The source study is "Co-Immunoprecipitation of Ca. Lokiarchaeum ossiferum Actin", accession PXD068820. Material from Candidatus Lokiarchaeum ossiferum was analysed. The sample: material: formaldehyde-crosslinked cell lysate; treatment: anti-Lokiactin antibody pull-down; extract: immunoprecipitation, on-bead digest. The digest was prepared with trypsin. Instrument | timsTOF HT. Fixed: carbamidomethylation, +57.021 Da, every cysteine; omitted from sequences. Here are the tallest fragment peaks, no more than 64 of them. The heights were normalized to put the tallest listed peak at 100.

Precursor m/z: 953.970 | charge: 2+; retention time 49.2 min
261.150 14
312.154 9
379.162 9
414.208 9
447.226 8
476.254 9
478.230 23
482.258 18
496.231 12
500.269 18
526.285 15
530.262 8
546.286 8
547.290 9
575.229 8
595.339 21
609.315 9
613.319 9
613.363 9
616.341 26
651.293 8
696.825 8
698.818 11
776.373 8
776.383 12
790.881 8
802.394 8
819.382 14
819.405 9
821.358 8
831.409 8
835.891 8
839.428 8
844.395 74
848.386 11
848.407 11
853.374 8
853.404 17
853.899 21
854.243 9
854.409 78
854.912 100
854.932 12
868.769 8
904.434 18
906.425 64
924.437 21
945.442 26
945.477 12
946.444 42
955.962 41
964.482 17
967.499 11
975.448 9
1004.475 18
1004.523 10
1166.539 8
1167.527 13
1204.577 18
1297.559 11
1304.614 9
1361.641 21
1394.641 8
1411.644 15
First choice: VLDFAGTDLAGACGLANNK (high)
Modifications: only the fixed ones
Elemental formula: C81H131N23O28S
Theoretical neutral mass: 1905.9255 Da
Backbone bonds with an ion: 6 of 18
Residues the ladder does not order: V1-A5, T7-D8, L9-A10, G11-A12, G14-K19
Marked peaks: y6 616.341 | precursor-NH3^2 945.442 | y14 1361.641 | y9 904.434 | b8 819.382 | y13 1304.614 | b5 546.286 | y7 776.373